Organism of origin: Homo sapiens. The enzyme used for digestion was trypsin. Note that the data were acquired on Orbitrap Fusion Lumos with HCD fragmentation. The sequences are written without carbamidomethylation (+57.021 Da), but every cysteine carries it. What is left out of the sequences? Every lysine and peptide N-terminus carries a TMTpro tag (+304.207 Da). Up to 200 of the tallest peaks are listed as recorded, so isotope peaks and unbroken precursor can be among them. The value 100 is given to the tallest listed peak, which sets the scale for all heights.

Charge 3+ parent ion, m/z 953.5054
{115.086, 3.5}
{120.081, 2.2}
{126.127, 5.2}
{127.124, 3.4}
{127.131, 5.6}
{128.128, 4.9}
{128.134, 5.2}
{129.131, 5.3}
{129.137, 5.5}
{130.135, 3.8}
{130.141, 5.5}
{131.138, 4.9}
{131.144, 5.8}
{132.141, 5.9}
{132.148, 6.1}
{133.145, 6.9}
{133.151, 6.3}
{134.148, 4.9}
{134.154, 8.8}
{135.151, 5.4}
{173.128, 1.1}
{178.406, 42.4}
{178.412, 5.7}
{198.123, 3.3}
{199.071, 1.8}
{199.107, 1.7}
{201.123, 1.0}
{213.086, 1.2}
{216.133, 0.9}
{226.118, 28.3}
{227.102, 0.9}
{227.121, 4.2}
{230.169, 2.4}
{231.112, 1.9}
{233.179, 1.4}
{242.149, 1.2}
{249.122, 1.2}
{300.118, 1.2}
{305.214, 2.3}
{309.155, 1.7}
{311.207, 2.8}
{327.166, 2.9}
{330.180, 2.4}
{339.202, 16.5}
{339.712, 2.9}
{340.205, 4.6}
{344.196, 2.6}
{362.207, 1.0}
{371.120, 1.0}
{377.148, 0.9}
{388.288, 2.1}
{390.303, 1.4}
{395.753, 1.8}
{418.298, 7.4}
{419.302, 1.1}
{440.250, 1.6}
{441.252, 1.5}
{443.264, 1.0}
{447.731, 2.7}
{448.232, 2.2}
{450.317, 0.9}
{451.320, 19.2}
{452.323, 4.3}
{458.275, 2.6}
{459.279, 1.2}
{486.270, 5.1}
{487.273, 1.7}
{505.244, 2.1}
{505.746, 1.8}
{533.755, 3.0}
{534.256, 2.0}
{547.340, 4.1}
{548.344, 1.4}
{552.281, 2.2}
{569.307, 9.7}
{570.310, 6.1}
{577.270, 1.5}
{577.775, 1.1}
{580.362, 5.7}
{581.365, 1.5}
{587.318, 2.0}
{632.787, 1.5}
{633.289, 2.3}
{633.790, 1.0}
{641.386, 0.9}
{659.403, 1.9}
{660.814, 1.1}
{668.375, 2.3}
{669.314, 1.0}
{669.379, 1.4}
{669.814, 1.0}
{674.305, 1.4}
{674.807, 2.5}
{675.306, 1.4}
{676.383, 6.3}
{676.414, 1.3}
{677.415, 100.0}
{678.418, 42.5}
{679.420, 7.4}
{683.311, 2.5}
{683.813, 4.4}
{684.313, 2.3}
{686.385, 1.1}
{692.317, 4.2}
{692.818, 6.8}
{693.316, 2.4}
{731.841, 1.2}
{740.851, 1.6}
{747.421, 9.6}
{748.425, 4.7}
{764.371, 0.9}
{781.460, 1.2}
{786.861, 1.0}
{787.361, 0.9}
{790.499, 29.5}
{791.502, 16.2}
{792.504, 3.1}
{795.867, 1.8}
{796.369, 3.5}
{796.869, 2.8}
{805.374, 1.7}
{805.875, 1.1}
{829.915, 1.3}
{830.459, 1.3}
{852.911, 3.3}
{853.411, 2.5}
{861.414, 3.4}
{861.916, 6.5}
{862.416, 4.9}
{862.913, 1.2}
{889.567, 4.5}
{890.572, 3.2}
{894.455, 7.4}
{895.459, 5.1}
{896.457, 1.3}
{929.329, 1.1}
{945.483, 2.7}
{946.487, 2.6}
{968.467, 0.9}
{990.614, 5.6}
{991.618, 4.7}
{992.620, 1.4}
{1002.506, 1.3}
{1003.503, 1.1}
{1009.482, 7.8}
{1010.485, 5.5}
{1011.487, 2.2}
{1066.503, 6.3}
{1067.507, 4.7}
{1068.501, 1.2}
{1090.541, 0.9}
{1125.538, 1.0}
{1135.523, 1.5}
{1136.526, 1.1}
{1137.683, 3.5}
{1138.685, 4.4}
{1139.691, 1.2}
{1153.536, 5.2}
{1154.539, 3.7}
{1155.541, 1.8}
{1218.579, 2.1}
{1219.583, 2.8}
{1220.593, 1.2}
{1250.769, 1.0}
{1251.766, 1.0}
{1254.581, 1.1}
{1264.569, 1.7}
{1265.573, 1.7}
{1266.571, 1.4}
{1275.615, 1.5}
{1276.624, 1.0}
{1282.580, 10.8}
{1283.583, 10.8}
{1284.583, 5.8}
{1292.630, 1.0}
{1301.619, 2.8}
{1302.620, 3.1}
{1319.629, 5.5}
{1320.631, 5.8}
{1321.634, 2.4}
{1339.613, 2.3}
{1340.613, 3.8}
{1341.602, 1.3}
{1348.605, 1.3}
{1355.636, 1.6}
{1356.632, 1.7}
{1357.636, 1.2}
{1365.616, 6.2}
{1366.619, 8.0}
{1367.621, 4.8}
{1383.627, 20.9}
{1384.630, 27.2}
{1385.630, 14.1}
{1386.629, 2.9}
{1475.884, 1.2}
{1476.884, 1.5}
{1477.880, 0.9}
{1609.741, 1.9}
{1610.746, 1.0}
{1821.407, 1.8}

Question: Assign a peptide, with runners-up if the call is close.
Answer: IEEAM[Oxidation]DGSETPQLFTVLPEK [99%]

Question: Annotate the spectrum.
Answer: 451.320 -> y1, 580.362 -> y2, 677.415 -> y3, 790.499 -> y4, 395.753 -> y4 2+, 889.567 -> y5, 990.614 -> y6, 1137.683 -> y7, 1250.769 -> y8, 1475.884 -> y10, 418.298 -> b1, 547.340 -> b2, 676.383 -> b3, 747.421 -> b4, 894.455 -> b5, 1009.482 -> b6, 1066.503 -> b7, 1153.536 -> b8, 1282.580 -> b9, 1383.627 -> b10, 659.403 -> y3-H2O, 830.459 -> b5-CH4SO, 945.483 -> b6-CH4SO, 1002.506 -> b7-CH4SO, 1135.523 -> b8-H2O, 1218.579 -> b9-CH4SO, 1264.569 -> b9-H2O, 1319.629 -> b10-CH4SO, 1365.616 -> b10-H2O, 390.303 -> a1, 1125.538 -> a8, 1254.581 -> a9, 1355.636 -> a10, 173.128 -> internal TV-CO, 198.123 -> internal PQ-CO, 199.107 -> internal TP, 201.123 -> internal TV, 226.118 -> internal PQ, 227.102 -> internal PE, 231.112 -> internal FT-H2O, 242.149 -> internal QL, 249.122 -> internal FT, 309.155 -> internal TPQ-H2O, 327.166 -> internal TPQ, 339.202 -> internal PQL, 344.196 -> internal LFT-H2O, 362.207 -> internal LFT, 440.250 -> internal TPQL, 486.270 -> internal PQLF, 587.318 -> internal PQLFT, 686.385 -> internal PQLFTV, 120.081 -> imm F, 305.214 -> tag ion, 126.127 -> reporter ion, 127.124 -> reporter ion, 127.131 -> reporter ion, 128.128 -> reporter ion, 128.134 -> reporter ion, 129.131 -> reporter ion, 129.137 -> reporter ion, 130.135 -> reporter ion, 130.141 -> reporter ion, 131.138 -> reporter ion, 131.144 -> reporter ion, 132.141 -> reporter ion, 132.148 -> reporter ion, 133.145 -> reporter ion, 133.151 -> reporter ion, 134.148 -> reporter ion, 134.154 -> reporter ion, 135.151 -> reporter ion, 227.121 -> internal PQ iso1, 340.205 -> internal PQL iso1, 419.302 -> b1 iso1, 452.323 -> y1 iso1, 487.273 -> internal PQLF iso1, 548.344 -> b2 iso1, 581.365 -> y2 iso1, 678.418 -> y3 iso1, 679.420 -> y3 iso2, 748.425 -> b4 iso1, 791.502 -> y4 iso1, 792.504 -> y4 iso2, 890.572 -> y5 iso1, 895.459 -> b5 iso1, 896.457 -> b5 iso2, 946.487 -> b6-CH4SO iso1, 991.618 -> y6 iso1, 992.620 -> y6 iso2, 1003.503 -> b7-CH4SO iso1, 1010.485 -> b6 iso1, 1011.487 -> b6 iso2, 1067.507 -> b7 iso1, 1136.526 -> b8-H2O iso1, 1138.685 -> y7 iso1, 1139.691 -> y7 iso2, 1154.539 -> b8 iso1, 1155.541 -> b8 iso2, 1219.583 -> b9-CH4SO iso1, 1220.593 -> b9-CH4SO iso2, 1251.766 -> y8 iso1, 1265.573 -> b9-H2O iso1, 1266.571 -> b9-H2O iso2, 1283.583 -> b9 iso1, 1284.583 -> b9 iso2, 1320.631 -> b10-CH4SO iso1, 1321.634 -> b10-CH4SO iso2, 1356.632 -> a10 iso1, 1357.636 -> a10 iso2, 1366.619 -> b10-H2O iso1, 1367.621 -> b10-H2O iso2, 1384.630 -> b10 iso1, 1385.630 -> b10 iso2, 1386.629 -> b10 iso3, 1476.884 -> y10 iso1, 1477.880 -> y10 iso2